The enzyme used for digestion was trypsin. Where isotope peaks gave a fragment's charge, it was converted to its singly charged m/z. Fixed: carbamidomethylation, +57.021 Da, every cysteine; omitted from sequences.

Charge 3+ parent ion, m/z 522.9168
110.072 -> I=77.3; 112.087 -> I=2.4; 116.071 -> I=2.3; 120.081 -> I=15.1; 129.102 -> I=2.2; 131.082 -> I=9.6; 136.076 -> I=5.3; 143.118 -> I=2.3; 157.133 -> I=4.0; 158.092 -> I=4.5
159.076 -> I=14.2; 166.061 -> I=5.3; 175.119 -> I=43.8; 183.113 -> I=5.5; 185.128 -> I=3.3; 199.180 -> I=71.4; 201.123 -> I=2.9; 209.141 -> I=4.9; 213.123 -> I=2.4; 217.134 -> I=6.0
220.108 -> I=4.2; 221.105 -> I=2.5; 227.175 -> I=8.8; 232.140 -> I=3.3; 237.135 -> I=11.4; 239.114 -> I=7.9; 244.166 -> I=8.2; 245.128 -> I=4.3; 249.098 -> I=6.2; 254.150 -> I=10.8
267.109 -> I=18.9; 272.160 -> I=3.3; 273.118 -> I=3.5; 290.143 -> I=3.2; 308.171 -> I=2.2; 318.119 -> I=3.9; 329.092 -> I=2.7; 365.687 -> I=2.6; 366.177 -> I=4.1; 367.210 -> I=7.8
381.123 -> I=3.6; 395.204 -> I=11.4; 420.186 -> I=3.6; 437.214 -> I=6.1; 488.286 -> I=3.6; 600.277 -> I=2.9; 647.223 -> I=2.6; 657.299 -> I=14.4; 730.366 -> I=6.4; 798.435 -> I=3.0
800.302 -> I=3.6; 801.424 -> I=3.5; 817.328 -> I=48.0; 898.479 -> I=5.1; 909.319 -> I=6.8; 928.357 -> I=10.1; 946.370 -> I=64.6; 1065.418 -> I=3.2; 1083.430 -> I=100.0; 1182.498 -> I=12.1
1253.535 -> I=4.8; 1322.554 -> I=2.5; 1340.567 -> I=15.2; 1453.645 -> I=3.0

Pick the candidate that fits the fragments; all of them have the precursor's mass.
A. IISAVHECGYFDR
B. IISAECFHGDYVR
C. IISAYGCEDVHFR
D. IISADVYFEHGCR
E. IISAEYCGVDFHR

Option A, IISAVHECGYFDR. How many b and y ions match? 13 for A, 6 for B, 6 for C, 6 for D and 8 for E.

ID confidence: 99%
Labelled peaks: 1083.430 -> y8 | 110.072 -> imm H | 199.180 -> a2 | 946.370 -> y7 | 817.328 -> y6 | 175.119 -> y1 | 267.109 -> int. HE | 1340.567 -> y11 | 120.081 -> imm F | 657.299 -> y5 | 159.076 -> int. SA | 1182.498 -> y9 | 237.135 -> int. VH | 395.204 -> int. SAVH | 254.150 -> int. ISA-18 | 928.357 -> y7-18 | 131.082 -> int. SA-28 | 227.175 -> b2 | 239.114 -> int. HE-28 | 249.098 -> int. HE-18 | 437.214 -> y3 | 183.113 -> int. IS-18 | 136.076 -> imm Y | 209.141 -> int. VH-28 | 1253.535 -> y10 | 158.092 -> y1-17 | 366.177 -> int. VHE | 381.123 -> int. CGY | 800.302 -> y6-17 | 420.186 -> y3-17 | 273.118 -> y2-17 | 272.160 -> int. ISA | 290.143 -> y2 | 1065.418 -> y8-18 | 1453.645 -> y12 | 201.123 -> int. IS | 600.277 -> y4 | 1322.554 -> y11-18 | 112.087 -> imm R-17 | 308.171 -> int. AVH